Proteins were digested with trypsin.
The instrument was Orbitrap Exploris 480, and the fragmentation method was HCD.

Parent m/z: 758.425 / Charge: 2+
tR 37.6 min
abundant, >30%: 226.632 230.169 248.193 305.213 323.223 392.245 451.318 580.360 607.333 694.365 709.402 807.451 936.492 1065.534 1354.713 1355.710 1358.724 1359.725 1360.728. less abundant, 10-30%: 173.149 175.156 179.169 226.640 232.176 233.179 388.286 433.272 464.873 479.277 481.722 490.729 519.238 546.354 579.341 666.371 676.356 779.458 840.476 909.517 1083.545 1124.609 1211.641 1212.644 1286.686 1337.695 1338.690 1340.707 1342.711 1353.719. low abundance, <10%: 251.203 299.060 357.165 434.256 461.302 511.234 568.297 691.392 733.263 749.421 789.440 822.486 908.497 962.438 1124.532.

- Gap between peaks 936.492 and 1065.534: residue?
  For a gap of 129.042, the match is glutamate (E), with residue mass 129.043.

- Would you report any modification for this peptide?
  Yes, the peptide carries a TMTpro tag on the N-terminus and a TMTpro tag on K8.

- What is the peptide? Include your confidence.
  [+304.2071]-SSQSLEEK[+304.2071]
Match probability: 0.99

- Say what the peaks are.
  whole tag at 305.213 | b1 at 392.245 | y1 at 451.318 | b2 at 479.277 | a3 at 579.341 | y2 at 580.360 | b3 at 607.333 | a4 at 666.371 | b4-H2O at 676.356 | y3-H2O at 691.392 | b4 at 694.365 | y3 at 709.402 | precursor-H2O^2 at 749.421 | a5 at 779.458 | b5-H2O at 789.440 | b5 at 807.451 | y4 at 822.486 | a6 at 908.497 | y5 at 909.517 | b6 at 936.492 | b7 at 1065.534 | y7 at 1124.609

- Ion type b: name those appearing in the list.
  b1, b2, b3, b4, b5, b6 and b7.

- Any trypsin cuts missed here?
  Zero.

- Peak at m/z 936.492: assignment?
  At m/z 936.492 the ion is b6, which denotes the first 6 residues (SSQSLE), charge 1+.

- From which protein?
  Apoptotic chromatin condensation inducer in the nucleus (Acin1, Q9JIX8), residues 379 to 386.